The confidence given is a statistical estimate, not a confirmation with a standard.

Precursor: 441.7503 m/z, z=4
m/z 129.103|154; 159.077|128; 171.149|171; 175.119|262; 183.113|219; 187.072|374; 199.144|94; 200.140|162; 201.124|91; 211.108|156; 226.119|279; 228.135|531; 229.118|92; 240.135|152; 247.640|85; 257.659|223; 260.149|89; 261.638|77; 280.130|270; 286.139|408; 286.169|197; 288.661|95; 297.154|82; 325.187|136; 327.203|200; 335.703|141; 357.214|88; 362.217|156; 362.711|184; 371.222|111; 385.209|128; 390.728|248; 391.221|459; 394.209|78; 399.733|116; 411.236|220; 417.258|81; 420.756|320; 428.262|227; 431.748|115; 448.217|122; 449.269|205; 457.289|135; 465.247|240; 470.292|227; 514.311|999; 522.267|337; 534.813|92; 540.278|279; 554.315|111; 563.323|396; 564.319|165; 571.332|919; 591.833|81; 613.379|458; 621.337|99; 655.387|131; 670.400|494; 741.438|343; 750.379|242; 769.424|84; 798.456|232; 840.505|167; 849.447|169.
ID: EKPQVGEVVQVGPGK(+57.02)R
Reliability: likely
Other candidates: none
Precursor neutral mass: 1762.972 Da
Peak assignments: 159.077 [internal GE-CO], 171.149 [internal VV-CO], 175.119 [y1], 187.072 [internal GE], 199.144 [internal VV], 200.140 [internal QV-CO], 201.124 [internal EV-CO], 211.108 [internal EV-H2O], 226.119 [internal PQ], 228.135 [internal QV], 229.118 [internal EV], 240.135 [b2-H2O], 257.659 [y4²⁺], 286.139 [internal VGE], 286.169 [y5²⁺], 325.187 [internal PQV], 327.203 [a3], 335.703 [y6²⁺], 385.209 [internal VGEV], 391.221 [y7-NH3²⁺], 399.733 [y7²⁺], 417.258 [y3], 449.269 [y8²⁺], 465.247 [b4-H2O], 514.311 [y4], 563.323 [y10²⁺], 564.319 [b5-H2O], 571.332 [y5], 591.833 [y11²⁺], 621.337 [b6-H2O], 670.400 [y6], 750.379 [b7-H2O], 798.456 [y7], 849.447 [b8-H2O]

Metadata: Sample details: organism: Synechococcus; treatment: cyanophage infection. The protease here was trypsin. MS2 spectra: HCD, acquired on Q Exactive.